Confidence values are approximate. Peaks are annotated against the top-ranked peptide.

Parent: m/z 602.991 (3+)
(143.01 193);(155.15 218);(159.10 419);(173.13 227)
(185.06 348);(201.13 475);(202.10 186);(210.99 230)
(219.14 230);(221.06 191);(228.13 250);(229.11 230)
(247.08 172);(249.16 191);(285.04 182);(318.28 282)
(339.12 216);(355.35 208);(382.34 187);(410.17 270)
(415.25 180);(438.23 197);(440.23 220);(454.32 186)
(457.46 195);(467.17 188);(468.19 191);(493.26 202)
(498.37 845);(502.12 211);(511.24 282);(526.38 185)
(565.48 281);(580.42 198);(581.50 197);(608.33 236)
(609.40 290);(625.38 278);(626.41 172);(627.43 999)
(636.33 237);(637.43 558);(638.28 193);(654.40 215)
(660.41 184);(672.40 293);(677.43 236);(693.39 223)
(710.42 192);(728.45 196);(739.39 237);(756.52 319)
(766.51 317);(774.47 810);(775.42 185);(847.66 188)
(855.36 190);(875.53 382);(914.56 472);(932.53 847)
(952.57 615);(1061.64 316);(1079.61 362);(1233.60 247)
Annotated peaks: y1 +R(+10) 185.06 | y4 +SIL 498.37 | y6 +FE 774.47 | y9 +FGT 1079.61 | b2 +VQ 228.13 | b7 728.45 | b7-18 710.42 | b8^2+ or y7^2+ 438.23 | y8^2+ or b9^2+ 467.17 | b6-18 or y5-18 609.40 | y5 or b6 627.43 | y7 or b8 875.53 | b9-18 or y8-18 914.56 | y8 or b9 932.53 | y6 M+1 775.42
Interpretation: VQSLQATFGTFESILR(+10) (99%)
Modified residues: a heavy SILAC label on R16
Explained intensity: 35%
Bond coverage: 5 of 15
From protein: Cytoskeleton-associated protein 4 (CKAP4, Q07065)
Position in protein: 162-177
Taxon: Homo sapiens
Measured neutral mass: 1805.951 Da
Order not fixed by the main ion series: V1-Q2, S3-T7, F8-T10, F11-E12, S13-L15

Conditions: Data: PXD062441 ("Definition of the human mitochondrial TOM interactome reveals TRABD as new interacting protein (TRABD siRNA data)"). Biological source: Homo sapiens. Enzyme: trypsin. Run on Orbitrap Ascend, fragmented with HCD. The fragment scans are low resolution (about ±0.5 m/z).